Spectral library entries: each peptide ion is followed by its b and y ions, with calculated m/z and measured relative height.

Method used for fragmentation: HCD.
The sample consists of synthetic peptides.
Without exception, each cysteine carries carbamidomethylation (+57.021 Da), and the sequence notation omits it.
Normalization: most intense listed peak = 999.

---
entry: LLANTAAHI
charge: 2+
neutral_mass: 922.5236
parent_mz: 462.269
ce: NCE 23
ms2:
  132.102: 5  # y1+
  227.175: 414  # b2+
  269.161: 61  # y2+
  298.213: 61  # b3+
  313.666: 4  # y6++
  349.185: 15  # y7++
  396.722: 26  # b8++
  405.727: 67  # y8++
  411.235: 42  # y4+
  412.255: 16  # b4+
  512.283: 71  # y5+
  626.326: 179  # y6+
  697.363: 999  # y7+
  792.436: 11  # b8+
  810.447: 127  # y8+

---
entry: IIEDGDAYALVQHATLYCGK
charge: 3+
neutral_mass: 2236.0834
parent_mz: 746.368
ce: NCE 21
ms2:
  147.113: 13  # y1+
  204.134: 11  # y2+
  227.175: 328  # b2+
  356.218: 41  # b3+
  471.245: 24  # b4+
  527.228: 20  # y4+
  645.337: 29  # y11++
  680.856: 67  # y12++
  741.360: 37  # y6+
  762.387: 78  # y13++
  797.906: 37  # y14++
  855.419: 38  # y15++
  883.930: 99  # y16++
  941.444: 253  # y17++
  949.456: 38  # y8+
  1005.965: 999  # y18++
  1062.507: 99  # y19++

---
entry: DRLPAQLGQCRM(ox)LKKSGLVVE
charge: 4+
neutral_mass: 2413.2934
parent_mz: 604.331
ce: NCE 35
ms2:
  148.060: 999  # y1+
  241.640: 56  # b4++
  247.129: 472  # y2+
  272.135: 84  # b2+
  277.158: 61  # b5++
  341.188: 91  # b6++
  346.197: 8  # y3+
  385.219: 348  # b3+
  397.730: 32  # b7++
  426.240: 13  # b8++
  482.272: 14  # b4+
  490.270: 5  # b9++
  553.309: 314  # b5+
  561.964: 5  # b14+++
  604.663: 28  # b15+++
  648.336: 29  # b11++
  652.680: 26  # b17+++
  681.368: 325  # b6+
  690.375: 200  # b18+++
  715.062: 70  # y19+++
  718.392: 87  # y12++
  723.398: 453  # b19+++
  731.430: 18  # y7+
  756.421: 80  # b20+++
  778.395: 21  # b13++
  794.452: 39  # b7+
  810.932: 67  # y14++
  842.443: 36  # b14++
  851.473: 22  # b8+
  867.474: 22  # y15++
  906.490: 22  # b15++

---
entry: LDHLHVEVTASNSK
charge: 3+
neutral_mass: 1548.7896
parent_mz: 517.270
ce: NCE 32
ms2:
  147.113: 107  # y1+
  229.118: 246  # b2+
  234.145: 201  # y2+
  304.156: 72  # y6++
  308.664: 391  # b5++
  348.188: 139  # y3+
  353.690: 18  # y7++
  358.198: 300  # b6++
  366.177: 411  # b3+
  422.719: 759  # b7++
  435.220: 395  # y4+
  472.253: 155  # b8++
  479.261: 195  # b4+
  506.257: 482  # y5+
  522.777: 72  # b9++
  536.275: 143  # y10++
  558.296: 26  # b10++
  592.817: 154  # y11++
  601.812: 28  # b11++
  607.305: 999  # y6+
  616.320: 699  # b5+
  661.347: 226  # y12++
  706.373: 578  # y7+
  715.389: 200  # b6+
  718.860: 340  # y13++
  835.416: 473  # y8+
  844.431: 271  # b7+
  934.484: 177  # y9+
  943.500: 65  # b8+
  1071.543: 170  # y10+
  1115.584: 14  # b10+
  1184.627: 45  # y11+
  1202.616: 15  # b11+

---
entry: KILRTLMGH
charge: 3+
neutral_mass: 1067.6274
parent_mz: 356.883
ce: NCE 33
ms2:
  156.077: 999  # y1+
  213.098: 333  # y2+
  229.115: 3  # y4++
  242.186: 6  # b2+
  344.139: 82  # y3+
  357.689: 24  # y6++
  414.231: 277  # y7++
  457.223: 20  # y4+
  470.773: 343  # y8++
  558.270: 31  # y5+
  714.372: 39  # y6+
  827.456: 45  # y7+

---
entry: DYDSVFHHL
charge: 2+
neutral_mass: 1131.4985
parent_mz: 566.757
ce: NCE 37
ms2:
  132.102: 84  # y1+
  269.161: 999  # y2+
  279.098: 405  # b2+
  370.198: 40  # y6++
  394.124: 126  # b3+
  406.220: 325  # y3+
  553.288: 228  # y4+
  652.357: 92  # y5+
  739.389: 162  # y6+
  854.416: 222  # y7+

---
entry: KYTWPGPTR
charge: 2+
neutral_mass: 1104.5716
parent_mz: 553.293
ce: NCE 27
ms2:
  175.119: 175  # y1+
  292.166: 194  # b2+
  357.190: 36  # y6++
  393.213: 87  # b3+
  407.714: 91  # y7++
  430.241: 52  # y4+
  466.237: 31  # b8++
  489.246: 68  # y8++
  527.294: 999  # y5+
  579.293: 208  # b4+
  713.373: 315  # y6+
  814.421: 984  # y7+
  977.484: 558  # y8+

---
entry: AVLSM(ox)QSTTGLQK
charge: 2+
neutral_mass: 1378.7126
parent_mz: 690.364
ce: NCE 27
ms2:
  147.113: 164  # y1+
  171.113: 586  # b2+
  275.171: 159  # y2+
  284.197: 245  # b3+
  371.229: 115  # b4+
  388.255: 54  # y3+
  445.277: 205  # y4+
  505.253: 299  # y9++
  518.264: 53  # b5+
  546.325: 173  # y5+
  548.769: 461  # y10++
  605.311: 999  # y11++
  646.323: 76  # b6+
  647.372: 227  # y6+
  654.845: 52  # y12++
  733.355: 26  # b7+
  734.404: 509  # y7+
  862.463: 506  # y8+
  935.450: 28  # b9+
  992.472: 39  # b10+
  1009.498: 317  # y9+
  1096.530: 896  # y10+
  1105.556: 30  # b11+
  1209.614: 374  # y11+
  1233.614: 24  # b12+

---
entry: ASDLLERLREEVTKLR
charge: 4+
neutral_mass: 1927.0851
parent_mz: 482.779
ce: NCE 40
ms2:
  159.076: 57  # b2+
  175.119: 173  # y1+
  208.653: 2  # y3++
  259.176: 8  # y4++
  274.103: 10  # b3+
  288.203: 39  # y2+
  308.711: 6  # y5++
  373.232: 5  # y6++
  387.187: 2  # b4+
  416.298: 34  # y3+
  433.933: 80  # y10+++
  437.753: 2  # y7++
  449.753: 2  # b8++
  476.948: 12  # y11+++
  514.642: 65  # y12+++
  515.804: 14  # y8++
  517.346: 65  # y4+
  527.804: 5  # b9++
  552.337: 529  # y13+++
  572.346: 42  # y9++
  585.332: 77  # b15+++
  590.679: 456  # y14+++
  592.325: 4  # b10++
  616.414: 47  # y5+
  619.690: 999  # y15+++
  650.396: 9  # y10++
  656.846: 23  # b11++
  714.918: 8  # y11++
  745.457: 25  # y6+
  771.460: 10  # y12++
  820.952: 2  # b14++
  874.499: 21  # y7+
  877.494: 9  # b15++
  885.515: 3  # y14++

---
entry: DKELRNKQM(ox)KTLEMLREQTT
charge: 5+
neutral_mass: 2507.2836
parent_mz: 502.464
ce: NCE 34
ms2:
  120.066: 999  # y1+
  221.113: 116  # y2+
  244.129: 116  # b2+
  321.682: 21  # b5++
  338.189: 9  # b8+++
  373.172: 114  # b3+
  378.704: 15  # b6++
  429.899: 72  # b10+++
  442.751: 94  # b7++
  463.582: 127  # b11+++
  486.256: 78  # b4+
  501.277: 109  # b12+++
  506.780: 64  # b8++
  544.291: 183  # b13+++
  642.357: 45  # b5+
  644.346: 132  # b10++
  677.699: 30  # b16+++
  694.869: 84  # b11++
  720.714: 74  # b17+++
  747.400: 29  # y6+
  751.411: 30  # b12++
  763.400: 101  # b18+++
  815.933: 40  # b13++
  884.495: 65  # b7+

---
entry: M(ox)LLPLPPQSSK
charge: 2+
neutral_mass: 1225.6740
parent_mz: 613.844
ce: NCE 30
ms2:
  147.113: 24  # y1+
  261.127: 487  # b2+
  322.174: 23  # y6++
  374.211: 713  # b3+
  427.243: 37  # y8++
  471.264: 10  # b4+
  483.785: 27  # y9++
  546.288: 44  # y5+
  584.348: 22  # b5+
  643.341: 781  # y6+
  756.425: 38  # y7+
  853.478: 999  # y8+
  966.562: 153  # y9+
  1079.646: 9  # y10+

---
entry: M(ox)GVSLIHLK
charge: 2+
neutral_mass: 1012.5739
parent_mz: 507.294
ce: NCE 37
ms2:
  147.113: 257  # y1+
  205.064: 694  # b2+
  260.197: 357  # y2+
  304.133: 585  # b3+
  312.216: 8  # y5++
  355.732: 32  # y6++
  377.699: 27  # b7++
  391.165: 36  # b4+
  397.256: 873  # y3+
  405.266: 18  # y7++
  504.249: 37  # b5+
  510.340: 343  # y4+
  617.333: 97  # b6+
  623.424: 177  # y5+
  710.456: 999  # y6+
  754.392: 40  # b7+
  809.524: 132  # y7+
  866.546: 196  # y8+

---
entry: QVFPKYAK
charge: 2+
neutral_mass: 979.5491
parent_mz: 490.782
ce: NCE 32
ms2:
  147.113: 289  # y1+
  218.150: 192  # y2+
  228.134: 208  # b2+
  255.158: 8  # y4++
  303.684: 273  # y5++
  375.203: 47  # b3+
  377.218: 211  # y6++
  381.213: 328  # y3+
  382.211: 41  # b6++
  417.729: 25  # b7++
  426.753: 13  # y7++
  472.255: 8  # b4+
  509.308: 176  # y4+
  606.361: 999  # y5+
  753.429: 723  # y6+
  763.414: 17  # b6+
  834.451: 46  # b7+
  852.498: 61  # y7+